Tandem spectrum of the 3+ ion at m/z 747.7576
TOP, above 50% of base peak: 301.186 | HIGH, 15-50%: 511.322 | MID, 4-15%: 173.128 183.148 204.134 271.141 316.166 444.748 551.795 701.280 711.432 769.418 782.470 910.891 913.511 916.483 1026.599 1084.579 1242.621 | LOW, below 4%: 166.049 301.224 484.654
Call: AAQKLEQFVSILMASIPLPGK [0.99]
Molecular formula: C103H173N25O28S
Theoretical neutral mass: 2240.2603 Da
Share of listed intensity explained: 84%
Cleavages seen: 11 of 20
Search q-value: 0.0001
Organism: Felis catus
Neutral mass: 2240.251 Da
Residues whose order the peaks leave open: A1-Q3, K4-Q7, V9-S10, S15-I16, P17-L18, G20-K21
Assignments: 301.186 y3, 511.322 y5, 1084.579 b10-H2O, 769.418 b7, 204.134 y2, 916.483 b8, 913.511 y9, 316.166 int LMA, 782.470 y8, 711.432 y7, 271.141 b3, 1026.599 y10, 551.795 b10++

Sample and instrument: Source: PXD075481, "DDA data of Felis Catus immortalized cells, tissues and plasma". Organism(s): Felis catus. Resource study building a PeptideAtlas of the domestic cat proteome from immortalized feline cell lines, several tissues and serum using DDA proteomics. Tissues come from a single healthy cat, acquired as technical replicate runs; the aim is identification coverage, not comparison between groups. Digested with trypsin. The instrument in this experiment was Q Exactive HF; ions were fragmented by HCD.